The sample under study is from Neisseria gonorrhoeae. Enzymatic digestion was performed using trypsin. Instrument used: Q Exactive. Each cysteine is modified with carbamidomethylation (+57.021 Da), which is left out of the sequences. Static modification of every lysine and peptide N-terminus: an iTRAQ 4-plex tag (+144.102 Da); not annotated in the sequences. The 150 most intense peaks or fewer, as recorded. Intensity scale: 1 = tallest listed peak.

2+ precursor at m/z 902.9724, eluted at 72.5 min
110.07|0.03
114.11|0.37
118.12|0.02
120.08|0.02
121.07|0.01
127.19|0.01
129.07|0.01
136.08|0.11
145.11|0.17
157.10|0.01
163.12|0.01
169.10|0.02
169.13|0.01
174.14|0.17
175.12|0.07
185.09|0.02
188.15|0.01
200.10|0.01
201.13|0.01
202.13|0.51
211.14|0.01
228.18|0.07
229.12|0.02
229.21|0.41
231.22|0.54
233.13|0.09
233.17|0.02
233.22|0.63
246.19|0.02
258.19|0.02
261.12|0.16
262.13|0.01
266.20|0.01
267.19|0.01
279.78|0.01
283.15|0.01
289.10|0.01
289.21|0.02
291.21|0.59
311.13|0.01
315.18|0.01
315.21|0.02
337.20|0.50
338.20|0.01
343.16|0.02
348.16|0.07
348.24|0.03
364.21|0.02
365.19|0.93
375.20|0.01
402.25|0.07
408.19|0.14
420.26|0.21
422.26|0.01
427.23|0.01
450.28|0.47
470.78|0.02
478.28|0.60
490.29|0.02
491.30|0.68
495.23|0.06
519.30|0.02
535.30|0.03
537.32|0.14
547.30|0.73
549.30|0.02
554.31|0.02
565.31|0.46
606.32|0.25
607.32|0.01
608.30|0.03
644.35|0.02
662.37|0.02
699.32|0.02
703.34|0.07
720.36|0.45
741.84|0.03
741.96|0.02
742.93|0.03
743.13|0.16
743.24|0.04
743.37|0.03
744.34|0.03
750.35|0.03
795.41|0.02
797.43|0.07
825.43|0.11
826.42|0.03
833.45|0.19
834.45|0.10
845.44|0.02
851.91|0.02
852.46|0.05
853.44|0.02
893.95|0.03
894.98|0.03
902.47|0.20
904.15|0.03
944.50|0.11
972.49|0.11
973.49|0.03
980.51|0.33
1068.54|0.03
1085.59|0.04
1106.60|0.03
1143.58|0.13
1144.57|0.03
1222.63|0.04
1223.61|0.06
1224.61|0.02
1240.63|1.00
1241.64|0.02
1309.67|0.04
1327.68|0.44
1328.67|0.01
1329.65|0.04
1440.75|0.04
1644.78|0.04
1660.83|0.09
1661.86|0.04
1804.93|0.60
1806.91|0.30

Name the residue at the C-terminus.
Lysine (K)

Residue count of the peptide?
13 amino acid residues.

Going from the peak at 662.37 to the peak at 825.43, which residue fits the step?
A difference of 163.06 is observed; it matches tyrosine (Y), residue mass 163.06.

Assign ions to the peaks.
| m/z | ion |
|---|---|
| 291.21 | y1 |
| 420.26 | y2 |
| 491.30 | y3 |
| 606.32 | y4 |
| 720.36 | y5 |
| 833.45 | y6 |
| 980.51 | y7 |
| 1143.58 | y8 |
| 1240.63 | y9 |
| 1327.68 | y10 |
| 1440.75 | y11 |
| 202.13 | b1 |
| 365.19 | b2 |
| 478.28 | b3 |
| 565.31 | b4 |
| 662.37 | b5 |
| 825.43 | b6 |
| 972.49 | b7 |
| 1085.59 | b8 |
| 402.25 | y2-H2O |
| 703.34 | y5-NH3 |
| 1222.63 | y9-H2O |
| 1223.61 | y9-NH3 |
| 1309.67 | y10-H2O |
| 547.30 | b4-H2O |
| 644.35 | b5-H2O |
| 174.14 | a1 |
| 337.20 | a2 |
| 450.28 | a3 |
| 537.32 | a4 |
| 797.43 | a6 |
| 944.50 | a7 |
| 1804.93 | p |
| 157.10 | SP-CO internal |
| 185.09 | SP internal |
| 233.13 | PY-CO internal |
| 261.12 | PY internal |
| 343.16 | IND internal |
| 348.16 | SPY internal |
| 375.20 | FIN internal |
| 408.19 | PYF internal |
| 495.23 | SPYF internal |
| 750.35 | PYFIND internal |
| 120.08 | F immonium |
| 136.08 | Y immonium |
| 145.11 | whole tag |
| 114.11 | tag reporter |
| 262.13 | PY internal isotope |
| 338.20 | a2 isotope |
| 607.32 | y4 isotope |
| 1144.57 | y8 isotope |
| 1224.61 | y9-NH3 isotope |
| 1241.64 | y9 isotope |
| 1328.67 | y10 isotope |

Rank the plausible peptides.
GYLSPYFINDAEK - confident, 99%

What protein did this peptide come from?
Chaperonin GroEL (groEL, P29842), residues 198 to 210 (other genes whose proteins hold it: 2).

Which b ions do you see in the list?
b1, b2, b3, b4, b5, b6, b7 and b8.